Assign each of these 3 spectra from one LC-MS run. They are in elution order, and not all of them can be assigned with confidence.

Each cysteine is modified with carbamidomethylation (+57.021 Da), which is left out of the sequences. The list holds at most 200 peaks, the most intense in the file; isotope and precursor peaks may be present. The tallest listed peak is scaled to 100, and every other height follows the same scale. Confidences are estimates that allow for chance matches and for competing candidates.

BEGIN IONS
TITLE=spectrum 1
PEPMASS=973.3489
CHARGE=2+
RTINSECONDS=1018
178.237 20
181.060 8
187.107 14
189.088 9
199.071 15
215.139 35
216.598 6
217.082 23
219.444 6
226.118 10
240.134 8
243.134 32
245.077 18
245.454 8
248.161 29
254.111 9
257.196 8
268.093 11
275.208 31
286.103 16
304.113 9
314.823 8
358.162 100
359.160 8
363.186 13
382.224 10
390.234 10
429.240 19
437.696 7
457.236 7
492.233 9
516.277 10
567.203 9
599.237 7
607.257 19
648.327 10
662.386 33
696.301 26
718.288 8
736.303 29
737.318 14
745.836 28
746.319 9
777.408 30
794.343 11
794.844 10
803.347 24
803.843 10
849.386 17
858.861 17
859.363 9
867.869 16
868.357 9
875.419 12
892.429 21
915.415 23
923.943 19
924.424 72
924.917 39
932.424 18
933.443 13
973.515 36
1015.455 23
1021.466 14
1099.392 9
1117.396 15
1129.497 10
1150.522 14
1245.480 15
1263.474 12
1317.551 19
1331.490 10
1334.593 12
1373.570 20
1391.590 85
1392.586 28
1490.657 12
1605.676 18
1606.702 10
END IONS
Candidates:
  ESSES[Phospho]TNTT[Phospho]IEDEDTK, 45%
  ESSEST[Phospho]NTT[Phospho]IEDEDTK, 20%
  ESSES[Phospho]TNT[Phospho]TIEDEDTK, 10%
  ESS[Phospho]ESTNTT[Phospho]IEDEDTK, 5%
Matched peaks, taking the likeliest candidate: 189.088 -> a2, 199.071 -> b2-H2O, 217.082 -> b2, 248.161 -> y2, 286.103 -> b3-H2O, 304.113 -> b3, 363.186 -> y3, 492.233 -> y4, 607.257 -> y5, 718.288 -> y6-H2O, 736.303 -> y6, 849.386 -> y7, 932.424 -> y8-H3PO4, 1245.480 -> y10

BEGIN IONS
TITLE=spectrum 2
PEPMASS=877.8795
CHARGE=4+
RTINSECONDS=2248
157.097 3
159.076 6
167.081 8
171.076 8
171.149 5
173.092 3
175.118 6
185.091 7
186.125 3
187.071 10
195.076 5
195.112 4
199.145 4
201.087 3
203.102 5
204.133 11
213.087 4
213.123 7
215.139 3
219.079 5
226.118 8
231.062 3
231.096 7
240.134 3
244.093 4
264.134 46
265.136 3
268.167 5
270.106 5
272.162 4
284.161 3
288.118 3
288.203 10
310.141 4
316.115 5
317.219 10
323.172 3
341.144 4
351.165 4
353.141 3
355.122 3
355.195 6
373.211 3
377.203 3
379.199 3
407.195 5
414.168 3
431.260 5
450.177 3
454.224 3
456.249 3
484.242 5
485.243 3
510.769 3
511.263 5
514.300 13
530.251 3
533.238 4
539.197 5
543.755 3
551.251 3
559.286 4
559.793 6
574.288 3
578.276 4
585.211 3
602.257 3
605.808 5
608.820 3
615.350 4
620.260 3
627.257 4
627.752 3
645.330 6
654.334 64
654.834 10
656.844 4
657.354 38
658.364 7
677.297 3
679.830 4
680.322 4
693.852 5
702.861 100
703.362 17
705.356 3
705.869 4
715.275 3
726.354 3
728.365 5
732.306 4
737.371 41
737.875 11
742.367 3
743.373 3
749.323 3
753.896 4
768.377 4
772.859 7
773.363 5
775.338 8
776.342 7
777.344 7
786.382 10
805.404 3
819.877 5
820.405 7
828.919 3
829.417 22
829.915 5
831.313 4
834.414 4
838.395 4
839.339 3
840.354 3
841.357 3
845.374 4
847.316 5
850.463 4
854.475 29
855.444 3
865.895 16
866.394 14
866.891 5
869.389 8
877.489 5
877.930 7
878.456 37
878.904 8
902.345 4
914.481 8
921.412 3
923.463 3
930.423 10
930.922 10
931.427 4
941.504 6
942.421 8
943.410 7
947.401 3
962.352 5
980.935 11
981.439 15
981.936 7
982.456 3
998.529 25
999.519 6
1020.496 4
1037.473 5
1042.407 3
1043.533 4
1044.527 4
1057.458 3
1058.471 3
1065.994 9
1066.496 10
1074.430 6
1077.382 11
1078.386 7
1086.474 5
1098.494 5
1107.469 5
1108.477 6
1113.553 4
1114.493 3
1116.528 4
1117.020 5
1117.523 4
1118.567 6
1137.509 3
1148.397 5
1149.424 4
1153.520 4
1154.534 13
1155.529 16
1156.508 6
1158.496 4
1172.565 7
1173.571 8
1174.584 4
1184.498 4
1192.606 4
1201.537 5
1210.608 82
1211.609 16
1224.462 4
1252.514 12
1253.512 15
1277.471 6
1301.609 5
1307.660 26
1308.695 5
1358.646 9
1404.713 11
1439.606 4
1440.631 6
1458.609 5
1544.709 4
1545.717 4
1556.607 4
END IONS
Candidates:
  DMKGGQDDDDAETGLTEGEGEGEEEKEPENLGK, 90%
Modified residues: none
Molecular formula: C139H218N38O66S
Precursor error: +8.5 ppm
Intensity explained: 23%
Matched peaks: 186.125 -> y2-H2O, 204.133 -> y2, 219.079 -> a2, 317.219 -> y3, 431.260 -> y4, 539.197 -> b10²⁺, 578.276 -> y10-NH3²⁺, 657.354 -> y6, 658.364 -> y6 isotope, 679.830 -> y12²⁺, 715.275 -> b7-NH3, 732.306 -> b7, 768.377 -> y7-H2O, 772.859 -> y14²⁺, 773.363 -> y14²⁺ isotope, 847.316 -> b8, 865.895 -> y16²⁺, 866.394 -> y16²⁺ isotope, 866.891 -> y16²⁺ 2nd isotope, 914.481 -> y8, 921.412 -> y17-H2O²⁺, 930.423 -> y17²⁺, 930.922 -> y17²⁺ isotope, 931.427 -> y17²⁺ 2nd isotope, 962.352 -> b9, 980.935 -> y18²⁺, 981.439 -> y18²⁺ isotope, 981.936 -> y18²⁺ 2nd isotope, 1037.473 -> y19²⁺, 1043.533 -> y9, 1044.527 -> y9 isotope, 1057.458 -> y20-NH3²⁺, 1065.994 -> y20²⁺, 1066.496 -> y20²⁺ isotope, 1077.382 -> b10, 1078.386 -> b10 isotope, 1116.528 -> y21²⁺, 1117.020 -> y21²⁺ isotope, 1117.523 -> y21²⁺ 2nd isotope, 1148.397 -> b11, 1172.565 -> y10, 1173.571 -> y10 isotope, 1174.584 -> y10 2nd isotope, 1224.462 -> b24-H2O²⁺, 1277.471 -> b12, 1301.609 -> y11, 1358.646 -> y12, 1544.709 -> y14, 1545.717 -> y14 isotope

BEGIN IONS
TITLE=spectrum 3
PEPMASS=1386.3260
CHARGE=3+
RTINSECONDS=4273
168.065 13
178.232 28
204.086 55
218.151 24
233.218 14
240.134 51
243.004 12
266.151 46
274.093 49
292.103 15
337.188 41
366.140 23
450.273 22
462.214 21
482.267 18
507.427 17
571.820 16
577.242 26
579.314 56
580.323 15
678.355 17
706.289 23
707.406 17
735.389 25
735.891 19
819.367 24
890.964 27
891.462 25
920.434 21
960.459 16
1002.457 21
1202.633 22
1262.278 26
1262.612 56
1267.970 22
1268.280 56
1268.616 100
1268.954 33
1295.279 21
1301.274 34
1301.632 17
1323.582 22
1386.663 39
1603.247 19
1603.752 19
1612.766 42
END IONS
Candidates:
  GSLPPAALEPQTTVIHNPVDGIKES[Phospho]SDSTNTTIEDEDAK, 20%
  GSLPPAALEPQTTVIHNPVDGIKESS[Phospho]DSTNTTIEDEDAK, 15%
  GSLPPAALEPQTT[Phospho]VIHNPVDGIKESSDSTNTTIEDEDAK, 10%
  GSLPPAALEPQT[Phospho]TVIHNPVDGIKESSDSTNTTIEDEDAK, 10%
Matched peaks, taking the likeliest candidate: 218.151 -> y2, 240.134 -> b3-H2O, 337.188 -> b4-H2O, 462.214 -> y4, 577.242 -> y5, 579.314 -> int. PPAALE, 580.323 -> int. PPAALE isotope, 706.289 -> y6, 707.406 -> b8, 819.367 -> y7, 920.434 -> y8, 1323.582 -> y12

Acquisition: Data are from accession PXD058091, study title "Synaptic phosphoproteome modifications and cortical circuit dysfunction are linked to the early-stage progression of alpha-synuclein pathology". The biological source of the sample is Mus musculus. Experimental condition: strain: C57; material: sensorimotor cortex homogenate; treatment: monomeric alpha-synuclein (control); time: 3 months post-injection; extract: phosphopeptide enrichment (PolyMAC). The peptides come from proteins digested with trypsin. MS/MS on Orbitrap Fusion Lumos, fragmentation by HCD.